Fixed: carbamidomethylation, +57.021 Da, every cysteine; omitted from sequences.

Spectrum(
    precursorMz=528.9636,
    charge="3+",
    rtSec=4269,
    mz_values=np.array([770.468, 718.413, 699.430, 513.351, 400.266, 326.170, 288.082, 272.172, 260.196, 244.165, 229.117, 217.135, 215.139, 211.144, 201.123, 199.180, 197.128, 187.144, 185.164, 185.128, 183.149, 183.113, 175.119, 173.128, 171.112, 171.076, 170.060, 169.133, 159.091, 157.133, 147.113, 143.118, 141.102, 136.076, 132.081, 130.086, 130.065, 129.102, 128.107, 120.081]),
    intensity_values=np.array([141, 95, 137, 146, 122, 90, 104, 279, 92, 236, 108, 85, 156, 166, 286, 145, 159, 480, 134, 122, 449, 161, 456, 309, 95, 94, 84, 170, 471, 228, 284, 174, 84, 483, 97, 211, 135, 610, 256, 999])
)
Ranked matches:
1) VTTIGDDIAWIKPR [99%]
Elemental formula: C72H117N19O21 | Error: +1.2 ppm | Residues the ladder does not order: V1-T2, T3-I8
Peaks accounted for: 159.091 -> imm. W, 175.119 -> y1, 173.128 -> a2, 201.123 -> b2, 272.172 -> y2, 183.113 -> b2-H2O, 513.351 -> y4, 770.468 -> y6, 699.430 -> y5, 400.266 -> y3, 288.082 -> int GDD

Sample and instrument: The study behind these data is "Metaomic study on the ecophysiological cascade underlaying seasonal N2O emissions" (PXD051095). Recorded for this sample: organism: wastewater treatment plant microbial community; extract: total protein, tryptic peptides. The proteins underwent trypsin digestion. Instrument: Q Exactive Plus; fragmentation: HCD.